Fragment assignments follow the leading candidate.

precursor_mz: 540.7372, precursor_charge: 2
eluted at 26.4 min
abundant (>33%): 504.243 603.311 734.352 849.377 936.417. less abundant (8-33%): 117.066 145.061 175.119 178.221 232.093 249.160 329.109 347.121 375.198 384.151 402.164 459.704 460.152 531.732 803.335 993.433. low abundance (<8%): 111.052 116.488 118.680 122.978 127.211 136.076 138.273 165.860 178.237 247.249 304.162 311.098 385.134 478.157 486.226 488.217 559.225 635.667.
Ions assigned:
117.066	a2
145.061	b2
175.119	y1
232.093	b3
304.162	y2
329.109	b4-H2O
347.121	b4
375.198	y3
459.704	y8-H2O(2+)
460.152	b5-H2O
478.157	b5
486.226	y4-H2O
488.217	y9-H2O(2+)
504.243	y4
531.732	p-H2O(2+)
559.225	b6-H2O
603.311	y5
734.352	y6
849.377	y7
936.417	y8
993.433	y9
Candidate: SGSDMVEAER [high]
Mods: none; Formula: C41H69N13O19S; Precursor error: +4.2 ppm; Share of listed intensity explained: 81%; Cleavages seen: 9 of 9; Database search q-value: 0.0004; Neutral mass: 1079.460 Da; Order not fixed by the main ion series: none

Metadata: The sample is from Mus musculus. Sample details: strain: MIN6; material: small extracellular vesicles from beta cells. Protein cleavage by trypsin. How were the spectra acquired? On Orbitrap Fusion Lumos, using HCD.